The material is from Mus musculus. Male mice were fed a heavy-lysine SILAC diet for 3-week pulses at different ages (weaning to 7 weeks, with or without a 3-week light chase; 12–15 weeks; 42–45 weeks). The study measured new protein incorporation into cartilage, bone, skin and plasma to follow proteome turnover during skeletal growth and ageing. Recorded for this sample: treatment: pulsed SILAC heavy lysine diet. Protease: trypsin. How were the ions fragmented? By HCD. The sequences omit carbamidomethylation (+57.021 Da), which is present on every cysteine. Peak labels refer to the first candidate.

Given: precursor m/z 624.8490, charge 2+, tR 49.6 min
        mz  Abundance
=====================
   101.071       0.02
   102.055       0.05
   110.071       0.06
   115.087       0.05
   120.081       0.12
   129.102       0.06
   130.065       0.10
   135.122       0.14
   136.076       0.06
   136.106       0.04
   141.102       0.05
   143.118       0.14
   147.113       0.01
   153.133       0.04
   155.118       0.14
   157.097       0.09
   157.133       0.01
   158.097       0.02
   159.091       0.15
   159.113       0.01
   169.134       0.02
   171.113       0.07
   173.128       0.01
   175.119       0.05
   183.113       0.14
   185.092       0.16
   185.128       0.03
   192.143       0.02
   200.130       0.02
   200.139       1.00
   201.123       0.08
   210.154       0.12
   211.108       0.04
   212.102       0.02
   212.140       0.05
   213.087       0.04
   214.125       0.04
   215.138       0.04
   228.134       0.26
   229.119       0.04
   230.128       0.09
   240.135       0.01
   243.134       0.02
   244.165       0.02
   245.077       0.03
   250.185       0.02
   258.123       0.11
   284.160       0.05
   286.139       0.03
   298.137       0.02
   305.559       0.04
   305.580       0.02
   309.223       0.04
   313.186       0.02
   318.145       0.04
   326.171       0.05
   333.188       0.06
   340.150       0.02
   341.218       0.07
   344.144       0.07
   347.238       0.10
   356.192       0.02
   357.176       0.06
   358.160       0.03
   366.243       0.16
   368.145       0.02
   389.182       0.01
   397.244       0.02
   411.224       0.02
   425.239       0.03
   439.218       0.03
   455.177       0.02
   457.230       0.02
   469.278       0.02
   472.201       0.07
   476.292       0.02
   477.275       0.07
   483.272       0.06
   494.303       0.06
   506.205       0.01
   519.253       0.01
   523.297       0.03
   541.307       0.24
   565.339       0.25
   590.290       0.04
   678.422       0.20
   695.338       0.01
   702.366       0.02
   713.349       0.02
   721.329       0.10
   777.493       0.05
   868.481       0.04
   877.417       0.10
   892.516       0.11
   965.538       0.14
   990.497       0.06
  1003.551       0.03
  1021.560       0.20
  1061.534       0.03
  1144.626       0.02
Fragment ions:
101.07,imm(Q)
102.06,imm(E)
129.10,internal-GV-CO
135.12,y1-H2O
136.11,y1-NH3
153.13,y1
157.10,internal-GV
157.13,internal-IA-CO
185.13,internal-IA
192.14,y2-H2O
200.14,a2
210.15,y2
211.11,b2-NH3
215.14,internal-IE-CO
228.13,b2
243.13,internal-IE
245.08,internal-ED
309.22,y3
313.19,internal-IAQ
340.15,b3-NH3
344.14,internal-EDV
356.19,internal-AQGV
357.18,b3
358.16,internal-IED
366.24,y4
455.18,b4-NH3
457.23,internal-IEDV
472.20,b4
477.28,y5-NH3
494.30,y5
565.34,y6
678.42,y7
777.49,y8
892.52,y9
1003.55,y10-H2O
1021.56,y10
Proposed sequence: NIEDVIAQGVGK[Label:13C(6)] (99%)
Chemical formula: C47[13C]6H91N15O19; Calculated mass: 1247.6817 Da; Precursor error: +1.4 ppm; Matched intensity: 50%; Bond coverage: 10 of 11; Order taken from the database: N1-I2